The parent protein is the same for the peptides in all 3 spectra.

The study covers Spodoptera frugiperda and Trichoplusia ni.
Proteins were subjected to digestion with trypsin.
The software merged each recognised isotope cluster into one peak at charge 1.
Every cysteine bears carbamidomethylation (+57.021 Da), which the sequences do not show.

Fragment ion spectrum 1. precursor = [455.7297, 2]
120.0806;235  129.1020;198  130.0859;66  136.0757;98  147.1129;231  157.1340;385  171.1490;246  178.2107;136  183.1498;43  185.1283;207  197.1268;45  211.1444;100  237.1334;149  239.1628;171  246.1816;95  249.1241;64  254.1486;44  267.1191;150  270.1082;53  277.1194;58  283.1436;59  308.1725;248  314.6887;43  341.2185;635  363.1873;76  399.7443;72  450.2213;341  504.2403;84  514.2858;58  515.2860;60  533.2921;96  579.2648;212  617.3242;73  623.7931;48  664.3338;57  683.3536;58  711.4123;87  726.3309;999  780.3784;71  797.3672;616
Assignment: LAFESSEK
Match probability: 99%
Peak assignments: 147.1129: y1 | 363.1873: y3 | 450.2213: y4 | 579.2648: y5 | 726.3309: y6 | 797.3672: y7 | 185.1283: b2 | 129.1020: y1-H2O | 130.0859: y1-NH3 | 157.1340: a2 | 249.1241: internal FE-CO | 277.1194: internal FE | 120.0806: imm F

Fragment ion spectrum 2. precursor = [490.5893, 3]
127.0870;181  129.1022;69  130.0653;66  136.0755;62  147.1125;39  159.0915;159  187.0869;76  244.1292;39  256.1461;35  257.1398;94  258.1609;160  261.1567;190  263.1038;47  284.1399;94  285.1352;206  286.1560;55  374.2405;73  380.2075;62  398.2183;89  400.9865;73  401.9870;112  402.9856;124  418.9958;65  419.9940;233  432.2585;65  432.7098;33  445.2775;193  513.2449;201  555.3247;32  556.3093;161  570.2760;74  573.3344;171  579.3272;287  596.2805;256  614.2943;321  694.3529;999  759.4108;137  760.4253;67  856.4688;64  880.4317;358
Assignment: HFLDTPWQAINK
Match probability: 99%
Peak assignments: 147.1125: y1 | 261.1567: y2 | 374.2405: y3 | 445.2775: y4 | 573.3344: y5 | 759.4108: y6 | 380.2075: y6 2+ | 856.4688: y7 | 285.1352: b2 | 398.2183: b3 | 513.2449: b4 | 614.2943: b5 | 129.1022: y1-H2O | 244.1292: y2-NH3 | 556.3093: y5-NH3 | 596.2805: b5-H2O | 257.1398: a2 | 256.1461: internal PW-CO | 284.1399: internal PW | 159.0915: imm W

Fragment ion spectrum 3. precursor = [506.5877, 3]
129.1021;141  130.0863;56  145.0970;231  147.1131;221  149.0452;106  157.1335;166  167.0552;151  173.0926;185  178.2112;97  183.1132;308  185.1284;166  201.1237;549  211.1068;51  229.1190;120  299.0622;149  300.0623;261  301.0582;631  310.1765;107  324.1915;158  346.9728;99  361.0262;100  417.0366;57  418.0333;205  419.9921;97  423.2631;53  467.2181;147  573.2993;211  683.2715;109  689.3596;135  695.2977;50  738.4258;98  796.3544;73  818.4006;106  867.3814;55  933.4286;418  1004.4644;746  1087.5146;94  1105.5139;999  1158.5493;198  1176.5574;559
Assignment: EVLATADEHELYK
Match probability: 99%
Peak assignments: 147.1131: y1 | 310.1765: y2 | 423.2631: y3 | 689.3596: y5 | 818.4006: y6 | 933.4286: y7 | 467.2181: y7 2+ | 1004.4644: y8 | 1105.5139: y9 | 1176.5574: y10 | 229.1190: b2 | 129.1021: y1-H2O | 130.0863: y1-NH3 | 1087.5146: y9-H2O | 1158.5493: y10-H2O | 211.1068: b2-H2O | 324.1915: b3-H2O | 201.1237: a2 | 145.0970: internal AT-CO | 157.1335: internal LA-CO | 173.0926: internal AT | 185.1284: internal LA

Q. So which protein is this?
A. Probable methyltransferase-like protein 15 homolog (LOC113492471, A0A7E5VBQ0, Trichoplusia ni).

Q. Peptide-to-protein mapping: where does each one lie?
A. LAFESSEK (36-43), EVLATADEHELYK (255-267), HFLDTPWQAINK (407-418).

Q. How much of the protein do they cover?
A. 33 of 446 residues; coverage 7%.